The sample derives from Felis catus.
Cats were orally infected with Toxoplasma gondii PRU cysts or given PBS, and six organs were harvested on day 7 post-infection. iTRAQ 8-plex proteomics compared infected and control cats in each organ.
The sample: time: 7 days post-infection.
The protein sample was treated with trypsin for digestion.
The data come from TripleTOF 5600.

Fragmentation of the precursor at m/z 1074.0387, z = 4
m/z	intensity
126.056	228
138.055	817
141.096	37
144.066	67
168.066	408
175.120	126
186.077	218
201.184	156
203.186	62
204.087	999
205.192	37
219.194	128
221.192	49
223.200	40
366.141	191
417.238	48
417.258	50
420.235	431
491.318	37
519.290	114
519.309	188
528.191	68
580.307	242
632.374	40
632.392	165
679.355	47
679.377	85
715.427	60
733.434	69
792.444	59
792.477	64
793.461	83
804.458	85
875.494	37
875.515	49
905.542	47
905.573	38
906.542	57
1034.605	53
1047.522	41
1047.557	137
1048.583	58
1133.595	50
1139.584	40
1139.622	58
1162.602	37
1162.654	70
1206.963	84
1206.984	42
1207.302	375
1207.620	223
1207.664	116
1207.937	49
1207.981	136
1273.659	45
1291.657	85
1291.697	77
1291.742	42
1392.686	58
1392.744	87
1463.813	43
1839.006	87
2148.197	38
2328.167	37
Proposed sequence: no peptide assigned
Neutral mass: 4292.126 Da